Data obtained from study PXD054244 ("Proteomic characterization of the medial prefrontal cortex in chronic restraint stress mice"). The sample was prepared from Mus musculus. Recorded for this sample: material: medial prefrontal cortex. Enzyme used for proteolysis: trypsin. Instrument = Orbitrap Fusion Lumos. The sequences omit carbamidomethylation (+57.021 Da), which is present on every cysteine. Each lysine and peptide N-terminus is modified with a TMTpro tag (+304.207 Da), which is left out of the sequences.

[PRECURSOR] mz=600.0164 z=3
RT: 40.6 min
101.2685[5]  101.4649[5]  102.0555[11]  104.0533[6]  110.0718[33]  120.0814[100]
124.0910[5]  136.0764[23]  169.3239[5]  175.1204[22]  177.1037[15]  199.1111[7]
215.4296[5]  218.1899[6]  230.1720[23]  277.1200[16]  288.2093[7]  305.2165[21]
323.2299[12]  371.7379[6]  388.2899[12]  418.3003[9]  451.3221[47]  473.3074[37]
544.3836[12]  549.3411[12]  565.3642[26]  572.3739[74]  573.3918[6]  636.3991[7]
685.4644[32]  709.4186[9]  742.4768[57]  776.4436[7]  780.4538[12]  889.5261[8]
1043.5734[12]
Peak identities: {"102.0555": "immonium E", "120.0814": "immonium F", "277.1200": "int FE", "305.2165": "cleaved tag", "451.3221": "y1", "473.3074": "b2", "544.3836": "a3", "565.3642": "y2", "572.3739": "b3", "636.3991": "y3", "685.4644": "b4", "742.4768": "b5", "780.4538": "y5"}
Likeliest peptide: PAVLGFEGSANK, probability 0.99
Modifications: only the fixed ones
Theoretical neutral mass: 1797.0282 Da
Precursor error: -0.4 ppm
Matched intensity: 63%
Bonds covered: 8 of 11
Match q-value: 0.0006
Taxon: Mus musculus
Stretches of unproven order: P1-A2, F6-E7, G8-S9